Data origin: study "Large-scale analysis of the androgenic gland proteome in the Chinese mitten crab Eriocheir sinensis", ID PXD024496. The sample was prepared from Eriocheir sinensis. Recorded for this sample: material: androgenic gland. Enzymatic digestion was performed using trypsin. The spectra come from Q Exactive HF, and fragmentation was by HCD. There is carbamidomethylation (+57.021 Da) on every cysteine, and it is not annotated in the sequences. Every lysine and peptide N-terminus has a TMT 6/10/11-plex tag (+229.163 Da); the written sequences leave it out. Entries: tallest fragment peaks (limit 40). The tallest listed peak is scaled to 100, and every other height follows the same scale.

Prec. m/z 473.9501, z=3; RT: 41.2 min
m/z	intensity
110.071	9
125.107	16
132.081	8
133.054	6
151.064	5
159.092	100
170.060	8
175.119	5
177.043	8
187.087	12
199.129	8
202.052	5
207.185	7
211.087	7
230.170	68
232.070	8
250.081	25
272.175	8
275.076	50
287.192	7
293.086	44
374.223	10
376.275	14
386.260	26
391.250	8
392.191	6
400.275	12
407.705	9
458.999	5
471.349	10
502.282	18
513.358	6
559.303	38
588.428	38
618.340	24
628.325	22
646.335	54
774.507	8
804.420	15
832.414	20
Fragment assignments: 588.428 (y3), 774.507 (y4), 287.192 (b1), 374.223 (b2), 502.282 (b3), 559.303 (b4), 646.335 (b5), 832.414 (b6), 628.325 (b5-H2O), 618.340 (a5), 804.420 (a6), 471.349 (int(IK)), 159.092 (Imm-W), 230.170 (intact tag)
Best match: GSQGSWIKV
Probability: 99%
Mods: only the fixed ones; Elemental formula: C59[13C]8H108N14[15N]2O17; Explained intensity: 57%; Bonds covered: 6 of 8; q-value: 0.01; Protein match: Etse (Etse, A0AAU6S4G7); Residues whose order the peaks leave open: I7-V9